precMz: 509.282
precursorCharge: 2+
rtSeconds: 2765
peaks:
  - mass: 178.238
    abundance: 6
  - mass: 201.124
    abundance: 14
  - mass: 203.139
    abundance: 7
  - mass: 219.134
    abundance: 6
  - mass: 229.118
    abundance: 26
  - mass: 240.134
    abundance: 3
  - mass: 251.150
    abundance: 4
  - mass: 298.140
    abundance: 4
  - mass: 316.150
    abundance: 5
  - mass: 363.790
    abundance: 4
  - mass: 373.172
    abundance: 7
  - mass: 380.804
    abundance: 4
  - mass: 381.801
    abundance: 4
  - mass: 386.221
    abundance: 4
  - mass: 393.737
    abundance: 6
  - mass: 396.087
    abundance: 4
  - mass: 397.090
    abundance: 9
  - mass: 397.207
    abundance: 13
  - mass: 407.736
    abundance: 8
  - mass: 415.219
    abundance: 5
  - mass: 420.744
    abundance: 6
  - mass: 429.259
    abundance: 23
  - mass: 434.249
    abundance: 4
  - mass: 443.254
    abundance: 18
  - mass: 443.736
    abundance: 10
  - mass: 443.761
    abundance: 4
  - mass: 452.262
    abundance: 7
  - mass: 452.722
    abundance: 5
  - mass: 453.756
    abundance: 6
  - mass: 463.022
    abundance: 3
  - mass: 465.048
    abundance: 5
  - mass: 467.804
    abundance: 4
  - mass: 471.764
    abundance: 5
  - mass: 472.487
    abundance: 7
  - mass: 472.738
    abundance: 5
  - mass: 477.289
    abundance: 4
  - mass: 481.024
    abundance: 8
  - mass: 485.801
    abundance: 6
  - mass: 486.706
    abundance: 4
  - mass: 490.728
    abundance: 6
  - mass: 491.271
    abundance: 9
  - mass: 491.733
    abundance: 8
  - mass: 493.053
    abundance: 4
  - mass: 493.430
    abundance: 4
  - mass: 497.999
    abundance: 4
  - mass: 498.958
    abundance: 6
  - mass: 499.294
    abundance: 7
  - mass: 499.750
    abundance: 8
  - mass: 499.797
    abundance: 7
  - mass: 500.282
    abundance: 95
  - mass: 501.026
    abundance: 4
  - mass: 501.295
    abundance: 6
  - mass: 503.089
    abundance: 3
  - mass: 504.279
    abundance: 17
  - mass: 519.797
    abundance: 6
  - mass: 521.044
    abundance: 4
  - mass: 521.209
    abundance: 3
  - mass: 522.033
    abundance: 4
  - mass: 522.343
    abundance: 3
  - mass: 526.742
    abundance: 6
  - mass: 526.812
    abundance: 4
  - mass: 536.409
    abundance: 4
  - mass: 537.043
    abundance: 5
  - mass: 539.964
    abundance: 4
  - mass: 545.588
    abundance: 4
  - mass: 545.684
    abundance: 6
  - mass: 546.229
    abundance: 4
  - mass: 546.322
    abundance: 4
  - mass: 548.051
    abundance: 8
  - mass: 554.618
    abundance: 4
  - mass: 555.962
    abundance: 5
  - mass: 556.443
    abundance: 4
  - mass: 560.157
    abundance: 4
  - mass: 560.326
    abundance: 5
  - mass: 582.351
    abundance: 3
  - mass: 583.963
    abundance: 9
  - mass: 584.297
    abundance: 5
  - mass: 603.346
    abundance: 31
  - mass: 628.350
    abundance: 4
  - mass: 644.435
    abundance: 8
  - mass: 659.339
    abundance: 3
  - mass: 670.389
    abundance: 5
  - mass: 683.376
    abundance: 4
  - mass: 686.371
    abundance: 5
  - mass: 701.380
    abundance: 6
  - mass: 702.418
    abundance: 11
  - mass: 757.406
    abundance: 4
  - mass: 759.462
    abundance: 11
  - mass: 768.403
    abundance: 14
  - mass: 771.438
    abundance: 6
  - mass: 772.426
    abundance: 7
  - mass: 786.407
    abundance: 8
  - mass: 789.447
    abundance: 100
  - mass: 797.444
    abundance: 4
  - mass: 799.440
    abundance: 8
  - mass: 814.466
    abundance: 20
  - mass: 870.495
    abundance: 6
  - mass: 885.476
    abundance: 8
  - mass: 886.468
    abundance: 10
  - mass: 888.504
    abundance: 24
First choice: VESVVRESL
How sure: 0.99
Other contenders: none found
PTMs: none
Monoisotopic mass: 1016.5502 Da
Share of listed intensity explained: 43%
Protein: Synemin (SYNM, O15061)
Species: Homo sapiens
Precursor neutral mass: 1016.549 Da
Order taken from the database: V1-E2
Fragment annotation: a2 = 201.124; y2 = 219.134; b2 = 229.118; b3-H2O = 298.140; b3 = 316.150; y7-H2O 2+ = 386.221; b4-H2O = 397.207; b4 = 415.219; b8 2+ = 443.736; p-H2O 2+ = 500.282; y4 = 504.279; y5 = 603.346; b6 = 670.389; y6 = 702.418; y7-H2O = 771.438; y7-NH3 = 772.426; y7 = 789.447; b7 = 799.440; b8 = 886.468

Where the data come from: Origin (species): Homo sapiens. HLA ligandomics of clear cell renal cell carcinoma tumors, paired non-tumor kidney tissue and benign tissues was used to find tumor-exclusive HLA-presented peptides. These were intersected with ccRCC-enriched pathway genes from transcriptomics to propose immunotherapy targets. Sample preparation did not include digestion with a protease. Data were collected with CID fragmentation on LTQ Orbitrap.